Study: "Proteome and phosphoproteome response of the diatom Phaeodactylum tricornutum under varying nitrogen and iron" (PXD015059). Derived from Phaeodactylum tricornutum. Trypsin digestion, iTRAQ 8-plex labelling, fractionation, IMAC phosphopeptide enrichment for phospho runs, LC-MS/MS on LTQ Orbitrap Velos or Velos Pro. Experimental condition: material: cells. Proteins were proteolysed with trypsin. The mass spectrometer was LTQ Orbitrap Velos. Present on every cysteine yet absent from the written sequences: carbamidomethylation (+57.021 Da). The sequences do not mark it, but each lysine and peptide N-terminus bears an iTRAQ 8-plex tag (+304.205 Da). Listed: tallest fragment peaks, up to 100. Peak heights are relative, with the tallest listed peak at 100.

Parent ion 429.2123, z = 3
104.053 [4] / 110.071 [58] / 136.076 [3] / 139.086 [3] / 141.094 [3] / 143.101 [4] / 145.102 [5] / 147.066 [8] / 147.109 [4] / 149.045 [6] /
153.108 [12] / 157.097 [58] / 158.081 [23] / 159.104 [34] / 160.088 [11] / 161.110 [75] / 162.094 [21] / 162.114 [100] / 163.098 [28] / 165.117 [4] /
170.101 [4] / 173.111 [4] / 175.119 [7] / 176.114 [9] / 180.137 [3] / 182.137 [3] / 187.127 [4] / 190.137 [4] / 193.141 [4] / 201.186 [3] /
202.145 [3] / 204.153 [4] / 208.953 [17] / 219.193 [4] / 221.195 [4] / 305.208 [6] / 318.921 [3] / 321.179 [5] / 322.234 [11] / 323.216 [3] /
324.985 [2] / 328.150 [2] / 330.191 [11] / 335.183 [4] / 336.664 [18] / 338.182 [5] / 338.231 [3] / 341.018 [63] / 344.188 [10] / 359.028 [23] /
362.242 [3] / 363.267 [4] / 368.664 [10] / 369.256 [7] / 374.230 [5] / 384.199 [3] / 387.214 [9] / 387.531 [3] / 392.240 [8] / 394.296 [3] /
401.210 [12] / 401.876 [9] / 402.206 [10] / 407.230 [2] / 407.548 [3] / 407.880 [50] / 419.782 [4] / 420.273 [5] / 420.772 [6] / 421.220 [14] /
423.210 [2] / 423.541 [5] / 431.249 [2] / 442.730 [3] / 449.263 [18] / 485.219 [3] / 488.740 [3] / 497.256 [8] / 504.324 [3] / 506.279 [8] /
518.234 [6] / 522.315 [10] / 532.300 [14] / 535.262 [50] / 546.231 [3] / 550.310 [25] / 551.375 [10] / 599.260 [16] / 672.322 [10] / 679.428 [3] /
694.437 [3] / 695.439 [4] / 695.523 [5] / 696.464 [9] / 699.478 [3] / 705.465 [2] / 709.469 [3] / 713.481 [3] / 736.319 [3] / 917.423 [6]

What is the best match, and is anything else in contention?
SGTHNM[+15.9949]YR
Confidence: 99%

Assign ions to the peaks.
imm. M = 104.053, imm. H = 110.071, imm. Y = 136.076, y1 = 175.119, b4-H2O++ = 335.183, y5-CH4SO++ = 336.664, y2 = 338.182, b4++ = 344.188, y5++ = 368.664, b1 = 392.240, b5++ = 401.210, precursor-CH4SO+++ = 407.880, y3-CH4SO = 421.220, precursor-H2O+++ = 423.210, precursor-NH3+++ = 423.541, b2-H2O = 431.249, b2 = 449.263, y3 = 485.219, a3 = 522.315, b3-H2O = 532.300, y4-CH4SO = 535.262, b3 = 550.310, y4 = 599.260, y5-CH4SO = 672.322, y5 = 736.319

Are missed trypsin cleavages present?
No.

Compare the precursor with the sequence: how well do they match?
The calculated m/z comes out at 429.2135, for an error of -2.9 ppm.

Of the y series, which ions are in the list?
y1, y2, y3, y4 and y5.